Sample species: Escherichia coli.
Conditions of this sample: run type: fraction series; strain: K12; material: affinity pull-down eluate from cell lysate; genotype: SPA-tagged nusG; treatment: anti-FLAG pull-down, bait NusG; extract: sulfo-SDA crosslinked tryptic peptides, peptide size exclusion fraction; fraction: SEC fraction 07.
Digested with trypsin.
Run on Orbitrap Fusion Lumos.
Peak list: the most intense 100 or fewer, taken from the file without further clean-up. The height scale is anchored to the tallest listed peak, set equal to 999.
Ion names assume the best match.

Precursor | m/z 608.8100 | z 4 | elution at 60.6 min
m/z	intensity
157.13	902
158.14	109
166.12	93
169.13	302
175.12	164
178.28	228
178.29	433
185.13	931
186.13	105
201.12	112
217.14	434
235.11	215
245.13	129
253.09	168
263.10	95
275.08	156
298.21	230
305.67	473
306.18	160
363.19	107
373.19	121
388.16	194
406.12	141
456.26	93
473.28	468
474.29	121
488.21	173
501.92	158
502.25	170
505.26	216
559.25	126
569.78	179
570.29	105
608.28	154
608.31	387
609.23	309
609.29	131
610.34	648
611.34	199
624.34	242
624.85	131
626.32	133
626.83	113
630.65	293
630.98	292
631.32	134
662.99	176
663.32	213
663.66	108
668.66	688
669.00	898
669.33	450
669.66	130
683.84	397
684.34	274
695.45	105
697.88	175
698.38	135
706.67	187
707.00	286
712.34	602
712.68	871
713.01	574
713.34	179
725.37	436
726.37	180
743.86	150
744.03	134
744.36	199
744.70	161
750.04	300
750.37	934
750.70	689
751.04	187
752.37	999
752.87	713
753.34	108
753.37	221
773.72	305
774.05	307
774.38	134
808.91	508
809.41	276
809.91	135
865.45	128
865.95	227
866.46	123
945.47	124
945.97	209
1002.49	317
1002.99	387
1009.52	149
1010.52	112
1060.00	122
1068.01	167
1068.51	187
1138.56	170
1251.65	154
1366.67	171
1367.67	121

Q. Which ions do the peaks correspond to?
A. 752.37: y14++; 185.13: b2; 157.13: a2; 669.00: y18+++ isotope; 712.68: y19+++ isotope; 752.87: y14++ isotope; 668.66: y18+++; 712.34: y19+++; 713.01: y19+++ 2nd isotope; 808.91: y15++; 305.67: y6++; 473.28: y5; 669.33: y18+++ 2nd isotope; 725.37: y7; 217.14: int LM-CO; 683.84: y13++; 1002.99: y18++ isotope; 1002.49: y18++; 774.05: y21+++ isotope; 773.72: y21+++; 750.04: y20+++; 630.65: y17+++; 630.98: y17+++ isotope; 809.41: y15++ isotope; 684.34: y13++ isotope; 298.21: b3; 865.95: y16++ isotope; 753.37: y14++ 2nd isotope; 505.26: y10++; 945.97: y17++ isotope; 744.36: y14-NH3++ isotope; 388.16: int NC[Carbamidomethyl]L; 1068.51: y19++ isotope; 726.37: y7 isotope; 713.34: y19+++ 3rd isotope; 569.78: y11++; 1366.67: y13; 502.25: y14+++ isotope; 1138.56: y11; 253.09: int HD; 1068.01: y19++; 175.12: y1; 306.18: y6++ isotope; 501.92: y14+++; 275.08: int NC[Carbamidomethyl]; 1251.65: y12; 743.86: y14-NH3++; 1009.52: y10; 406.12: int MNC[Carbamidomethyl]; 809.91: y15++ 2nd isotope; 631.32: y17+++ 2nd isotope; 774.38: y21+++ 2nd isotope; 626.32: y12++; 669.66: y18+++ 3rd isotope; 245.13: int LM; 865.45: y16++; 945.47: y17++; 866.46: y16++ 2nd isotope; 474.29: y5 isotope; 1367.67: y13 isotope; 626.83: y12++ isotope; 1010.52: y10 isotope; 158.14: a2 isotope; 363.19: y7++; 186.13: b2 isotope; 570.29: y11++ isotope; 456.26: y5-NH3

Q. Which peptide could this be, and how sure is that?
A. LALMNC[Carbamidomethyl]LLHDIEGNLDHGGAIR (confident)

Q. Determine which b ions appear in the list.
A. b2 and b3.